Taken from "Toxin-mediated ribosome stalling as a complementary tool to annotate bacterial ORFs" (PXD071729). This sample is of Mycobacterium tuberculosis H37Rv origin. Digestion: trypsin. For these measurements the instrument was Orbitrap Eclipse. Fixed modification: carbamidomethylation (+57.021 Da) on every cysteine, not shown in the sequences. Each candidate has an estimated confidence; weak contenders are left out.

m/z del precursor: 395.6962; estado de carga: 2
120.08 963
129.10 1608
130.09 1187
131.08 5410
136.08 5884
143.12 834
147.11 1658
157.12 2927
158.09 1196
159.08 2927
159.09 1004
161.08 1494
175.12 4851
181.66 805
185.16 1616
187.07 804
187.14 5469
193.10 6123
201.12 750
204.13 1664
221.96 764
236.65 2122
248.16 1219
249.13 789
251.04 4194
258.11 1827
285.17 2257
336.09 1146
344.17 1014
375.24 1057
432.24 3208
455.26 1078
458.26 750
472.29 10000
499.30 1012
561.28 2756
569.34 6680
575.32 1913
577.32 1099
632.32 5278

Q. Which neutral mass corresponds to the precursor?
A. First m/z − 1.00728, then × 2: 789.378 Da.

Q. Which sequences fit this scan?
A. {"SAAEAWR": "strong"}

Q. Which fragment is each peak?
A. 131.08 (a2), 158.09 (y1-NH3), 159.08 (b2), 159.09 (imm W), 175.12 (y1), 344.17 (y2-NH3), 432.24 (y3), 561.28 (y4), 632.32 (y5)

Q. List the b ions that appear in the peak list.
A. b2.

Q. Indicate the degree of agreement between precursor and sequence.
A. Calculation gives m/z 395.6958, hence an error of +1.1 ppm.

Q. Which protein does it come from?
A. Putative S-adenosyl-L-methionine-dependent methyltransferase Rv3399 (Rv3399, P9WFH1), residues 275 to 281.

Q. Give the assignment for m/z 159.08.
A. Ion b2 is the peak at m/z 159.08: the first 2 residues (SA), charge 1+.